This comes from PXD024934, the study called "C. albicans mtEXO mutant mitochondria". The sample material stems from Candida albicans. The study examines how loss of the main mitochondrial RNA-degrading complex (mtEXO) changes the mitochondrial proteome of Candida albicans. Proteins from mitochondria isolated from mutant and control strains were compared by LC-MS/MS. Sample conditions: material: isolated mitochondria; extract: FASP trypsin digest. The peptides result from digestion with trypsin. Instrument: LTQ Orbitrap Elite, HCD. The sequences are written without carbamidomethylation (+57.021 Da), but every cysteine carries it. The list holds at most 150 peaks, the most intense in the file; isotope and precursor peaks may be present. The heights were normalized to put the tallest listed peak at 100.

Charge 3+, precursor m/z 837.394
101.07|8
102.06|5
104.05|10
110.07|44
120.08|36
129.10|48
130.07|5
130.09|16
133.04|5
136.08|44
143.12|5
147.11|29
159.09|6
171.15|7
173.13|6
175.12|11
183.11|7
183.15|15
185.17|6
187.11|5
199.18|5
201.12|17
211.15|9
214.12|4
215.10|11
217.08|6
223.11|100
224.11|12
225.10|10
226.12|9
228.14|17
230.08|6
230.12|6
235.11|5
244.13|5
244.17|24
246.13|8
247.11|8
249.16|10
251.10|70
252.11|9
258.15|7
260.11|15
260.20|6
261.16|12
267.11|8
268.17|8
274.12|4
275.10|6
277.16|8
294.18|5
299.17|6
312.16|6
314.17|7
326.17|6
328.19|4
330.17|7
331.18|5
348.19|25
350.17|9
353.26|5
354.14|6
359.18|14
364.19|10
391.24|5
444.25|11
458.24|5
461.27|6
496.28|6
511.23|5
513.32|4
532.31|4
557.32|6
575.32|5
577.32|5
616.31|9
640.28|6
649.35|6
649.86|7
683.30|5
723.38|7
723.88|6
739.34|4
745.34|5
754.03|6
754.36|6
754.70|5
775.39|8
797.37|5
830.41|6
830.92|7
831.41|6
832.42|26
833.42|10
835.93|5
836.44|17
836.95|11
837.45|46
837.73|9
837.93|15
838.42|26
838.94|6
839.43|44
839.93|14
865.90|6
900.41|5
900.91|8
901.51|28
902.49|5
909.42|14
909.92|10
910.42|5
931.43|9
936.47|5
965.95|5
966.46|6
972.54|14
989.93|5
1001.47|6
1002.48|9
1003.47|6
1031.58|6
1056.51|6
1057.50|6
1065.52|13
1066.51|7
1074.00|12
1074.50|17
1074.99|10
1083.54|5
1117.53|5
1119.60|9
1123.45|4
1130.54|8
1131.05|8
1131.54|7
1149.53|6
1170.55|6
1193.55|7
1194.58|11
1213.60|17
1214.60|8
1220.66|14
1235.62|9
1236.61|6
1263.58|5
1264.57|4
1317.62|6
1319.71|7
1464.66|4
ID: SYLSEISHEFFNSHGNEALSNK (firm)
Elemental formula: C110H160N30O38
Calculated monoisotopic mass: 2509.1510 Da
Matched intensity: 49%
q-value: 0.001
Source protein: Protein transport protein SEC22 (SEC22, A0A1D8PSL3)
Species: Candida albicans
Neutral mass: 2509.160 Da
Termini: one end was not made by the enzyme
Ions assigned: Imm-E (102.06); Imm-H (110.07); Imm-F (120.08); y(1)-H2O (129.10); y(1)-NH3 (130.09); Imm-Y (136.08); y(1) (147.11); internal-LS-CO (173.13); internal-LS-H2O (183.11); internal-LS (201.12); internal-SE (217.08); a(2) (223.11); a(2) isotope (224.11); internal-SH (225.10); y(2)-NH3 (244.13); internal-YL-CO (249.16); b(2) (251.10); b(2) isotope (252.11); y(5)-NH3++ (258.15); y(2) (261.16); internal-HE (267.11); internal-YL (277.16); internal-LSE-H2O (312.16); internal-EAL (314.17); internal-LSE (330.17); y(6)++ (331.18); y(3) (348.19); internal-SHE (354.14); b(3) (364.19); y(4)-NH3 (444.25); y(4) (461.27); y(5) (532.31); y(20)+++ (754.03); y(20)+++ isotope (754.36); y(20)+++ 2nd isotope (754.70); y(7) (775.39); y(14)++ (797.37); y(8) (832.42); y(8) isotope (833.42); y(15)++ (865.90); y(16)-H2O++ (900.41); y(16)-NH3++ (900.91); y(16)++ (909.42); y(16)++ isotope (909.92); y(16)++ 2nd isotope (910.42); y(17)++ (965.95); y(17)++ isotope (966.46); b(17)++ (989.93); y(10) (1056.51); y(19)++ (1074.00); y(19)++ isotope (1074.50); y(19)++ 2nd isotope (1074.99); y(20)++ (1130.54); y(11) (1170.55); b(10) (1193.55); y(12) (1317.62)